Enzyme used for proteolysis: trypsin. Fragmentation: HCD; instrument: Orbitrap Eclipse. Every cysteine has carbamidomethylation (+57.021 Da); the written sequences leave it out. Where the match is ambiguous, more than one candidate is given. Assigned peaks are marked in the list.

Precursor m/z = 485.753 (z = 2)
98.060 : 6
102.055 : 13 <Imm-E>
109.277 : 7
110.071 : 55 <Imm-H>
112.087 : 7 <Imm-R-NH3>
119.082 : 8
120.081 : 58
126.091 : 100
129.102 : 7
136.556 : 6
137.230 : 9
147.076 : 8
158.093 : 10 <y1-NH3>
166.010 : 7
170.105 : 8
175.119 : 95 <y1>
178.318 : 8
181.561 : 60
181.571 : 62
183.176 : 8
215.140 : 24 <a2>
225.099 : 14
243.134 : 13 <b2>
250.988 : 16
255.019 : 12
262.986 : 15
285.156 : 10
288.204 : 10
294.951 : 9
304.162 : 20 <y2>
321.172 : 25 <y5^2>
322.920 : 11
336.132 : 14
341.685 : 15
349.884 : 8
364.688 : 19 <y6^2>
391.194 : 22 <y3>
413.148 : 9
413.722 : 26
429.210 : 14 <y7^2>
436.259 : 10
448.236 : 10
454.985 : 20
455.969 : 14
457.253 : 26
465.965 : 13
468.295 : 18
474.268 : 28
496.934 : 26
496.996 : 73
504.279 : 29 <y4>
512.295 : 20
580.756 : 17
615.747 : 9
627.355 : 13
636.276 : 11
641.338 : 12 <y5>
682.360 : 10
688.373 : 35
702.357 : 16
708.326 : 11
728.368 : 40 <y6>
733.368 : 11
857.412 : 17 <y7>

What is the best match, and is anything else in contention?
1. IESHLSER - 0.99

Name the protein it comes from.
Probable transcription factor TDA9 (TDA9, Q04545), residues 1148 to 1155.